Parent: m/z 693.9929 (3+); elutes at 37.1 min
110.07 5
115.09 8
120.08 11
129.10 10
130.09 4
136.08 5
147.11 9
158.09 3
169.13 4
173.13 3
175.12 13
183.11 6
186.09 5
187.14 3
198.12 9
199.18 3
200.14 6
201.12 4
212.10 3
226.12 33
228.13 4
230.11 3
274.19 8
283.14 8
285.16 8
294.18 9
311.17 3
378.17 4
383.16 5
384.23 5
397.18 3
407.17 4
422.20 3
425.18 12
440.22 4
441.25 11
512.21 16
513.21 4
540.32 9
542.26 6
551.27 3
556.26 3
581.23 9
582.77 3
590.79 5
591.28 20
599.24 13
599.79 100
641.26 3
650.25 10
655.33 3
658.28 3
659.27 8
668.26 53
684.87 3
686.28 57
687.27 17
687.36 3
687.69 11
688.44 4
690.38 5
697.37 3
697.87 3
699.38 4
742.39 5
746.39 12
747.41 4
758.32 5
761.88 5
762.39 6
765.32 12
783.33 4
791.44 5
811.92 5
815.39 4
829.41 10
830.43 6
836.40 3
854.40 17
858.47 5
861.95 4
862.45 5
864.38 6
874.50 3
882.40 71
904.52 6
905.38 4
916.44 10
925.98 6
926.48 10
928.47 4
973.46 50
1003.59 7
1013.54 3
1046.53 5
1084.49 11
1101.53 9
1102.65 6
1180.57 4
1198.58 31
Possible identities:
1. (+42.01)-ASSHSSSPVPQGSSSDVFFK | 0.99
Chemical formula: C90H134N24O33
Precursor mass error: +1.1 ppm
Intensity explained: 69%
Bond coverage: 15 of 19
Protein match: Vacuolar protein sorting-associated protein 54 (VPS54, Q9P1Q0)
Taxon: Homo sapiens
Neutral mass: 2078.957 Da
What each peak is: 599.79: y(11)^2, 882.40: b(9), 686.28: b(7), 668.26: b(7)-H2O, 973.46: y(9), 226.12: internal PQ, 1198.58: y(11), 591.28: y(11)-NH3^2, 854.40: a(9), 512.21: b(5), 599.24: b(6), 425.18: b(4), 765.32: b(8)-H2O, 1084.49: y(10)-NH3, 120.08: F immonium, 441.25: y(3), 129.10: y(1)-H2O, 829.41: y(7), 916.44: y(8), 1101.53: y(10), 294.18: y(2), 581.23: b(6)-H2O, 540.32: y(4), 147.11: y(1), 198.12: internal PQ-CO, 283.14: internal PQG, 864.38: b(9)-H2O, 542.26: y(10)-H2O^2, 110.07: H immonium, 590.79: y(11)-H2O^2, 383.16: b(8)-H2O^2, 742.39: y(6), 186.09: internal QG, 783.33: b(8), 407.17: b(4)-H2O, 130.09: y(1)-NH3, 1180.57: y(11)-H2O, 658.28: a(7), 582.77: b(12)^2, 397.18: a(4), 551.27: y(10)^2, 158.09: internal QG-CO

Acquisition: Sample from Homo sapiens. The proteins were cleaved with trypsin. Precursor fragmentation: HCD.